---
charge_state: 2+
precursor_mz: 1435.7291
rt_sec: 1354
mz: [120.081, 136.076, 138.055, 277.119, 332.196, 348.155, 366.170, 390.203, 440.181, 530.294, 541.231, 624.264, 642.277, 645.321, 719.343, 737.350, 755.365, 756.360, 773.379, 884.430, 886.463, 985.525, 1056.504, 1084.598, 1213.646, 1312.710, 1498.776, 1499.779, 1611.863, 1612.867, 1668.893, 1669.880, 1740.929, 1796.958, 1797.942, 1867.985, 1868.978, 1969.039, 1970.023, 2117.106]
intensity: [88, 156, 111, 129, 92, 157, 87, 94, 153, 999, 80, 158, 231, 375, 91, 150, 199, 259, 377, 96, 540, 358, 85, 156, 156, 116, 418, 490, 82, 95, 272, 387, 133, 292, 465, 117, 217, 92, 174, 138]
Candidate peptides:
1. TTYFEIFTAGAGIGEVEVVIQDPTGQK, probability 0.99
Elemental formula: C130H200N30O43
Mass error: +1.8 ppm
Explained intensity: 83%
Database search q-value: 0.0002
Order taken from the database: T1-Y3, F4-E5, G10-A11, G14-E15, P23-T24, G25-K27
Labelled peaks:
120.081 imm(F)
136.076 imm(Y)
277.119 FE internal
332.196 y3
348.155 b3-H2O
366.170 b3
390.203 FEI internal
440.181 YFE internal
530.294 y5
541.231 TYFE internal
624.264 b5-H2O
642.277 b5
645.321 y6
737.350 b6-H2O
755.365 b6
756.360 y7-NH3
773.379 y7
884.430 b7-H2O
886.463 y8
985.525 y9
1056.504 b9-H2O
1084.598 y10
1213.646 y11
1312.710 y12
1498.776 y14
1499.779 y14 M+1
1611.863 y15
1612.867 y15 M+1
1668.893 y16
1796.958 y18
1867.985 y19
1868.978 y19 M+1
1969.039 y20

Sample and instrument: The sample: strain: H9c2. The digesting enzyme was trypsin. Peptides were fragmented with HCD.